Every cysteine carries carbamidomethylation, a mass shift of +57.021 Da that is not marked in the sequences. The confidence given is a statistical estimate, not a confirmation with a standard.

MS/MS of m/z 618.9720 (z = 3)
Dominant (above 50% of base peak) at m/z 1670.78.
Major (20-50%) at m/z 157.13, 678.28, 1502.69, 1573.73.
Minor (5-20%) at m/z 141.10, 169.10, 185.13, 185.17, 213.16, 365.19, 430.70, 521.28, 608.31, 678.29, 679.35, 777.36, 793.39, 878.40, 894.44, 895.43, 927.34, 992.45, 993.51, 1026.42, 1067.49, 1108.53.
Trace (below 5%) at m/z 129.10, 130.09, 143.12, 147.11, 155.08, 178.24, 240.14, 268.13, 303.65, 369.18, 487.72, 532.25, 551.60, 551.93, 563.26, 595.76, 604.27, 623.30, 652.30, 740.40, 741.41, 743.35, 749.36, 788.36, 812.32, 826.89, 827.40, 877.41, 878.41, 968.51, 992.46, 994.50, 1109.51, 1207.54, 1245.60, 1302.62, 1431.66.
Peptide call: ALPAAEGHDVTNASGVSMK, 0.99
Mods: none | Formula: C77H127N23O28S | Calculated mass: 1853.8942 Da | Intensity explained: 64% | Backbone bonds with an ion: 15 of 18 | Taxon: Trichoplusia ni | Residues whose order the peaks leave open: A1-L2, G15-V16, S17-M18
Ion assignments: 129.10 y1-H2O, 130.09 y1-NH3, 141.10 internal PA-CO, 147.11 y1, 157.13 a2, 169.10 internal PA, 185.13 b2, 240.14 internal PAA, 365.19 y3, 369.18 internal PAAE, 521.28 y5, 563.26 internal PAAEGH, 608.31 y6, 623.30 y12++, 679.35 y7, 793.39 y8, 826.89 y17-H2O++, 827.40 y17-NH3++, 877.41 y9-NH3, 894.44 y9, 993.51 y10, 1108.53 y11, 1245.60 y12, 1302.62 y13, 1431.66 y14, 1502.69 y15, 1573.73 y16, 1670.78 y17

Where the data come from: The study covers Spodoptera frugiperda and Trichoplusia ni. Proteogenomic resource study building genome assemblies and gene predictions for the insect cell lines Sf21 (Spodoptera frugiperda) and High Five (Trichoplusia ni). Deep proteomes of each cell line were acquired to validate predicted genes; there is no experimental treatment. Sample details: strain: High Five; material: cells; extract: tryptic peptides, high pH reversed-phase prefractionated; method: MaxQuant Andromeda peak list, HCD FTMS. For digestion, trypsin was used. Note that fragments of known charge are reported as if singly charged.